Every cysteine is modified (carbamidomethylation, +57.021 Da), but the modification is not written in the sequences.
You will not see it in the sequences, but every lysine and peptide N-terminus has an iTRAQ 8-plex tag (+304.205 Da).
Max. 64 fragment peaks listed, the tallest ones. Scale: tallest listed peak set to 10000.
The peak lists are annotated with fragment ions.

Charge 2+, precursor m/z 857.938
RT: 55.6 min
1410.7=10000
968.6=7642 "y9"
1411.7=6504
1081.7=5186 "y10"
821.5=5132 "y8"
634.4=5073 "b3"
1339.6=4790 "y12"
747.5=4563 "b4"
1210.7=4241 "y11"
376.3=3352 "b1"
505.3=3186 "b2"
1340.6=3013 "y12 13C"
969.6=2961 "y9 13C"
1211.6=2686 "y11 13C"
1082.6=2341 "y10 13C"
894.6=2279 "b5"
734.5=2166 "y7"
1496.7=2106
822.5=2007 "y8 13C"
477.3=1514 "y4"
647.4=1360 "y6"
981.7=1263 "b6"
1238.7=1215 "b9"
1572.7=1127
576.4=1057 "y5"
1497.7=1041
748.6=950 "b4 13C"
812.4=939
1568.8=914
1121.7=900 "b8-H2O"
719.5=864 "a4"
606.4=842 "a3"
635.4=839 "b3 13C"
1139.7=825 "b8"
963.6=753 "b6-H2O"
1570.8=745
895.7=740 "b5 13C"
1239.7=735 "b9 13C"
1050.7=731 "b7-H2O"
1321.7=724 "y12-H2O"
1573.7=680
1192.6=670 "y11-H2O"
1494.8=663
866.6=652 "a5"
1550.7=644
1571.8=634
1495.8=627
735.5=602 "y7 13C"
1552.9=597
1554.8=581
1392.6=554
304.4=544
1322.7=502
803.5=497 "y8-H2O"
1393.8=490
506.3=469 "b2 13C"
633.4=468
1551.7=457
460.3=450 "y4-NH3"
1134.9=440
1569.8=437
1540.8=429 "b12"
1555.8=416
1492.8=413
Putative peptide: AEELFSSAVCAAR (confidence 0.99)
PTMs: only the fixed ones
Molecular formula: C66[13C]7H119N20[15N]O24S
Calculated mass: 1713.8663 Da
Intensity explained: 71%
Cleavages seen: 10 of 12
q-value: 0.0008
Protein match: Chronophin (Pdxp, Q8VD52)
Observed mass: 1713.861 Da
Stretches of unproven order: C10-A12

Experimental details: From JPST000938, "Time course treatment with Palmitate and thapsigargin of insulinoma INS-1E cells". The sample comes from Rattus rattus. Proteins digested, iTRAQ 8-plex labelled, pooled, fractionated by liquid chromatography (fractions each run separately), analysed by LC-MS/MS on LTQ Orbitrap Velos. Sample details: material: INS-1E insulinoma cells; strain: INS-1E. The protease used was trypsin. Instrument and fragmentation method: LTQ Orbitrap Velos, CID. Fragment masses are of low resolution, good to about 0.5 m/z.